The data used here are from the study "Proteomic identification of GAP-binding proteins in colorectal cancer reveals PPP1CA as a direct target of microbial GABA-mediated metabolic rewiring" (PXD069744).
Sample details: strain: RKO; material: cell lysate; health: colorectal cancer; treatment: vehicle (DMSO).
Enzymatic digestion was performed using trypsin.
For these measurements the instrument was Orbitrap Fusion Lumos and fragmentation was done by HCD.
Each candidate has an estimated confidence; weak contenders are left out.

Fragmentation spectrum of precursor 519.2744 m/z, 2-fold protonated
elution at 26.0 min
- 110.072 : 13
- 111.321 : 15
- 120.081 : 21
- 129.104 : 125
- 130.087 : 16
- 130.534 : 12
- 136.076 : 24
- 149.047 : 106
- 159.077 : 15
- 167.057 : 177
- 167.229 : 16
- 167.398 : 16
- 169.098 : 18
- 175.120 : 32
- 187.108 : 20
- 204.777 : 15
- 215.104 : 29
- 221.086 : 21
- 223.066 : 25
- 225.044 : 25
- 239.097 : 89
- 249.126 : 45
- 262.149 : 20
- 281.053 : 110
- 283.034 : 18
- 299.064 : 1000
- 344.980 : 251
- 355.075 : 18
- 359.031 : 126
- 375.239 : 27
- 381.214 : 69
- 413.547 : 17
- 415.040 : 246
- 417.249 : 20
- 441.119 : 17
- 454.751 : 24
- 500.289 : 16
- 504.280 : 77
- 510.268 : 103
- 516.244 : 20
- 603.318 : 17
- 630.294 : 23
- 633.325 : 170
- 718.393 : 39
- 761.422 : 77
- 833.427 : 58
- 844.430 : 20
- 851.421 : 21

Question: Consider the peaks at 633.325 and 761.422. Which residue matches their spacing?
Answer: With a residue mass of 128.095, lysine (K) matches the gap of 128.097.

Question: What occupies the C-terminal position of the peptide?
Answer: Arginine, R.

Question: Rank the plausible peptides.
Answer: {"EFKEEISR": "90%"}

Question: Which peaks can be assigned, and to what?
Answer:
120.081	immonium F
175.120	y1
249.126	a2
262.149	y2
375.239	y3
381.214	y6++
454.751	y7++
504.280	y4
510.268	precursor-H2O++
516.244	b4-H2O
633.325	y5
761.422	y6